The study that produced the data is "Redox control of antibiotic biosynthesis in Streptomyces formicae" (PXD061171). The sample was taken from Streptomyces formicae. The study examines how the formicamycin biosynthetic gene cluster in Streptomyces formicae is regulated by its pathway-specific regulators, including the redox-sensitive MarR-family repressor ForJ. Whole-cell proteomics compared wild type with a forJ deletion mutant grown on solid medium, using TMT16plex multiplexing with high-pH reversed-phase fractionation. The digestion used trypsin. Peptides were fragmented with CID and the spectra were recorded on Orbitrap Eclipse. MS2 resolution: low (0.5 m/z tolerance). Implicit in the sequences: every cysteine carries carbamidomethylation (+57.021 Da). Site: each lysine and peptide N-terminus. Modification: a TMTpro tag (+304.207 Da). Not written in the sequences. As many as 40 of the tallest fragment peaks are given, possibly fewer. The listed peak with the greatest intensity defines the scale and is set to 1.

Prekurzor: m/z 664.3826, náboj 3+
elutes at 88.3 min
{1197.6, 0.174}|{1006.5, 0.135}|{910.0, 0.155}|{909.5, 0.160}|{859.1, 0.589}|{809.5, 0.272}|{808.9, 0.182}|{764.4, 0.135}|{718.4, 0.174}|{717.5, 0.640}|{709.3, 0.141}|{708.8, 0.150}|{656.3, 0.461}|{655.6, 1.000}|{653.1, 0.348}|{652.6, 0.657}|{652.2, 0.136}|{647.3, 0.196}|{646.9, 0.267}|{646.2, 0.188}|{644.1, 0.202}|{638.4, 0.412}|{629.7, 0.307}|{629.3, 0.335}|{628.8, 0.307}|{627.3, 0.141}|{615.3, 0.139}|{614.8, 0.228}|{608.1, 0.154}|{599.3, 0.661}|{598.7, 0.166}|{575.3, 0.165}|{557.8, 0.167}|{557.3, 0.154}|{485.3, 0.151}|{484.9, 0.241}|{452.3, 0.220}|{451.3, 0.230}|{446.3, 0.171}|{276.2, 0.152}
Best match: VVTLPTATDLTEAVTR (good)
PTMs: only the fixed ones | Molecular formula: C81[13C]7H152N20[15N]2O29 | Calculated mass: 1990.1271 Da | Error: -0.6 ppm | Intensity explained: 21% | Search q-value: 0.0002 | Source protein: alanine transaminase (KY5_5119c, A0A291QF43) | Protein positions: 377-392 | Species: Streptomyces formicae | Order not fixed by the main ion series: V1-L4, P5-T11
Labelled peaks: {"276.2": "y2", "446.3": "y4", "575.3": "y5", "717.5": "b4", "708.8": "b11 2+", "809.5": "b13 2+", "909.5": "b15 2+", "557.3": "y5-H2O", "485.3": "b2-H2O", "764.4": "b12-H2O 2+", "718.4": "b4 M+1"}